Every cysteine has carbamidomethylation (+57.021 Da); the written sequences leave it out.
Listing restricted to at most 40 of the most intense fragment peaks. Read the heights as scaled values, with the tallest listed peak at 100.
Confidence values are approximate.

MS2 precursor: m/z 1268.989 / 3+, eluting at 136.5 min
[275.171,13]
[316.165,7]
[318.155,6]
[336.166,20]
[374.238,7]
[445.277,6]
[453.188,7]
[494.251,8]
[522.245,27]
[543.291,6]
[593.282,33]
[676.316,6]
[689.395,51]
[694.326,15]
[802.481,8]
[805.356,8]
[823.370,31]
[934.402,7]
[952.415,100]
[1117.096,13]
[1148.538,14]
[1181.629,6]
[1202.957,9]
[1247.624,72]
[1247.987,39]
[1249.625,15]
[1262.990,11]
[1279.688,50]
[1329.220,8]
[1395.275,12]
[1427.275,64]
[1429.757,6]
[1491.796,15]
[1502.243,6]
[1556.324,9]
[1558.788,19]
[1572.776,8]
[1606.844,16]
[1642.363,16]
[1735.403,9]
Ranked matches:
  PTHWATEEPVVPVEPM[Oxidation]ESMLRPFNLVIPFAVQK, 0.50
  PTHWATEEPVVPVEPMESM[Oxidation]LRPFNLVIPFAVQK, 0.40
Observed mass: 3803.945 Da
Explained peaks for the first candidate: y2 275.171 | int. PFA 316.165 | b3-18 318.155 | b3 336.166 | y3 374.238 | y4 445.277 | a4 494.251 | b4 522.245 | int. PFAVQ 543.291 | b5 593.282 | b6-18 676.316 | y6 689.395 | b6 694.326 | y7 802.481 | b7-18 805.356 | b7 823.370 | b8-18 934.402 | b8 952.415 | y19^2 1117.096 | b10 1148.538 | y20^2 1181.629 | y31^3 1202.957 | b11 1247.624 | parent-18^3 1262.990 | y22^2 1279.688 | y23^2 1329.220 | y25-64^2 1395.275 | y25^2 1427.275 | y26^2 1491.796 | b26^2 1502.243 | y27^2 1556.324 | b27^2 1558.788 | b14 1572.776 | y28^2 1606.844 | y29^2 1642.363 | y30^2 1735.403

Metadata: Taxonomy: Homo sapiens. Sample details: material: glioblastoma cell line cells. Fragmentation was carried out by HCD.